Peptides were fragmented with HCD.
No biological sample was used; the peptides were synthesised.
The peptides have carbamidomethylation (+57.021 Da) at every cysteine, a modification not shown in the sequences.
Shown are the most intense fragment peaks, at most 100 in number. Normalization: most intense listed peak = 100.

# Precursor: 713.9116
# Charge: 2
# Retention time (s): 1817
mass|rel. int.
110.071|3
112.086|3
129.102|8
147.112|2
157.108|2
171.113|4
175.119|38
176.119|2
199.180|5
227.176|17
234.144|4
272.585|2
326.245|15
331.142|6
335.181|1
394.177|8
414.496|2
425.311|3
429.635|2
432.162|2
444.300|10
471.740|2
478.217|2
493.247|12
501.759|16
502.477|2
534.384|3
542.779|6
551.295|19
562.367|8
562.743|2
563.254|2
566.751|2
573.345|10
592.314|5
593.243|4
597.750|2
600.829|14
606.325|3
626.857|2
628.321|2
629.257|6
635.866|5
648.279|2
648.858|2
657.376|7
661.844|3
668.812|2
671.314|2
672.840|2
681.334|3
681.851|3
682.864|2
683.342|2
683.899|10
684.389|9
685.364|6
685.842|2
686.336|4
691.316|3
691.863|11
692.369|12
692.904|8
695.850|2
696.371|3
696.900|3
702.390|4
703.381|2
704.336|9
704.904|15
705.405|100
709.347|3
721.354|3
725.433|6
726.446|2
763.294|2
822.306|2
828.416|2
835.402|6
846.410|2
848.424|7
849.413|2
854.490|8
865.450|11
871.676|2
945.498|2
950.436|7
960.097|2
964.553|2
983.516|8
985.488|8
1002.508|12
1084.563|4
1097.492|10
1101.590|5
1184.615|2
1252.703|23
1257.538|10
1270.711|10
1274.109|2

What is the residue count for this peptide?
The peptide is 11 residues long.

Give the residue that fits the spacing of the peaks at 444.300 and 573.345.
Here the gap is 129.045, a match for glutamate (E) with its residue mass of 129.043.

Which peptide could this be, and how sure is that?
LLVVHYEELRR, high, 99%

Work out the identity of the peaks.
y1 +R	175.119
y3 +LR	444.300
y4 +E	573.345
y5 +E	702.390
y6 +Y	865.450
y7 +H	1002.508
y7(2+)	501.759
y8 +V	1101.590
y8(2+)	551.295
y9(2+) +V	600.829
y10(2+) +L	657.376
b2 +LL	227.176
b3 +V	326.245
b4 +V	425.311
b5 +H	562.367
b6 +Y	725.433
b7 +E	854.490
b8 +E	983.516
b10 +LR	1252.703
b10(2+)	626.857
y1-H2O	157.108
y5-H2O	684.389
y5-NH3	685.364
y6-NH3	848.424
y7-NH3	985.488
y7-NH3(2+)	493.247
y8-NH3	1084.563
y8-NH3(2+)	542.779
y9-NH3(2+)	592.314
y10-NH3(2+)	648.858
a2	199.180
precursor-H2O(2+)	704.904
precursor-NH3(2+)	705.405
Imm-H	110.071
Imm-R-NH3	112.086

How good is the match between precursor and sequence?
With a calculated m/z of 713.9119, the error comes to -0.4 ppm.

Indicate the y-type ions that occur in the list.
y1, y3, y4, y5, y6, y7, y8, y9 and y10.

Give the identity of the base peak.
At m/z 705.405: precursor-NH3(2+), corresponding to the whole peptide after loss of ammonia.

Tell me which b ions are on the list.
b2, b3, b4, b5, b6, b7, b8 and b10.